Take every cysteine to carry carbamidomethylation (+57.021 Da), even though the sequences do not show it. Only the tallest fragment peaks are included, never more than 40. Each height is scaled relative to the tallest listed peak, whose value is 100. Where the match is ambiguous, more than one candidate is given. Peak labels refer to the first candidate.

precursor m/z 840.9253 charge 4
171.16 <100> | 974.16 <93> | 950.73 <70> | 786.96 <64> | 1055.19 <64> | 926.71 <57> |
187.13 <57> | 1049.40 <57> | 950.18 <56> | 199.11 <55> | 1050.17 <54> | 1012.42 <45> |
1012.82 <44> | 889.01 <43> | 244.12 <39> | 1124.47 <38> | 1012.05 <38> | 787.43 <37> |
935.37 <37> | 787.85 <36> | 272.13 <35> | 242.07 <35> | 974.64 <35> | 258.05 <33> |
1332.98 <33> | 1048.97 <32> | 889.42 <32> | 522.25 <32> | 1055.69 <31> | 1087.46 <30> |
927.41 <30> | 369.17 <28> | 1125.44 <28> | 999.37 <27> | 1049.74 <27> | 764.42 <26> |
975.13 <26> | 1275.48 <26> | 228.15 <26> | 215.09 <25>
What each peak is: 272.13 y_2, 522.25 y_4, 764.42 y_6, 950.73 y_7, 1124.47 y_9, 935.37 y_15^2, 999.37 y_16^2, 1332.98 y_21^2, 889.01 y_21^3, 926.71 y_22^3, 974.16 y_24^3, 1012.42 y_25^3, 1055.19 y_26^3, 199.11 b_2, 171.16 a_2, 1125.44 y_9+i
Suggested sequence: VVQDAALTYQQFKNCKDNLSSWLEHLPR
How sure: high, 99%
Mods: only the fixed ones
Theoretical neutral mass: 3359.6721 Da
Bonds covered: 12 of 27
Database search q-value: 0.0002
Protein's organism: Homo sapiens

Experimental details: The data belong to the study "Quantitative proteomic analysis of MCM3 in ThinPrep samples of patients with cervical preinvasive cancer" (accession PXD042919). The sample analysed here came from Homo sapiens. Pilot clinical proteomics study testing whether proteins measured in residual ThinPrep cervical cytology samples (notably MCM3 and EVPL) can discriminate women with no lesion (NILM), ASC-US and low-grade lesion or worse (≥LSIL). These runs are the label-free DDA shotgun analyses of individual patient ThinPrep samples, measured in monthly batches on two Orbitrap instruments; targeted PRM was used for quantification. Conditions of this sample: material: cervical cytology cells (ThinPrep liquid-based sample); method: Orbitrap Fusion Lumos, DDA. The enzyme used for digestion was trypsin. The fragment scans are low resolution (about ±0.5 m/z).